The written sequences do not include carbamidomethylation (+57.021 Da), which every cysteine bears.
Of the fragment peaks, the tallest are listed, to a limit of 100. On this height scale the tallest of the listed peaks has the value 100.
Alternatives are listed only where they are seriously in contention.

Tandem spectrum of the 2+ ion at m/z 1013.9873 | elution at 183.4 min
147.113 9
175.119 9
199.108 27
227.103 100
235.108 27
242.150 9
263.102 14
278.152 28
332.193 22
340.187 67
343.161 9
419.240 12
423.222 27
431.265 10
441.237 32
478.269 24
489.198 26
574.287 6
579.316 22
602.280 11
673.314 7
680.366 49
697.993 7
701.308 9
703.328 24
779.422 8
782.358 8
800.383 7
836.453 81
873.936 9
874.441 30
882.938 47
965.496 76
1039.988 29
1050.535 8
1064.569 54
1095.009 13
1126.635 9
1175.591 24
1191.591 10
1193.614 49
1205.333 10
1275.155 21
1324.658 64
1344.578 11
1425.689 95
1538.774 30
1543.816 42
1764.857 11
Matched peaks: 147.11 y(1) | 278.15 y(2) | 478.27 y(4) | 579.32 y(5) | 680.37 y(6) | 779.42 y(7) | 836.45 y(8) | 965.50 y(9) | 1064.57 y(10) | 1193.61 y(11) | 1324.66 y(12) | 1425.69 y(13) | 1538.77 y(14) | 1764.86 y(16) | 882.94 y(16)++ | 263.10 b(2) | 489.20 b(4) | 602.28 b(5) | 703.33 b(6) | 1175.59 y(11)-H2O | 873.94 y(16)-H2O++ | 235.11 a(2) | 574.29 a(5) | 199.11 int(PE-CO) | 227.10 int(PE) | 340.19 int(PEL)
Candidate: DFPELTMEVEGVTTSIMK (very high, 99%)
Precursor error: -1.9 ppm; Cleavages seen: 14 of 17; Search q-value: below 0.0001; Protein match: V-type proton ATPase catalytic subunit A (vha-13, Q9XW92); Observed mass: 2025.960 Da; Order not fixed by the main ion series: D1-F2, P3-E4, S15-I16

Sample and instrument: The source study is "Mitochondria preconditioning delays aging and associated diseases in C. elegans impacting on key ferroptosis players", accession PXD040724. The sample originates from Caenorhabditis elegans. The study asks whether mild iron depletion, through frataxin silencing or the iron chelator bipyridine, protects C. elegans against hypoxia-, age- and proteotoxicity-induced neuromuscular decline, possibly by counteracting ferroptosis. Proteomics of worm lysates was used to examine the mechanism. Experimental condition: material: whole worms; extract: tryptic digest of worm lysate. The digest was prepared with trypsin. The mass spectrometer used for acquisition was Q Exactive.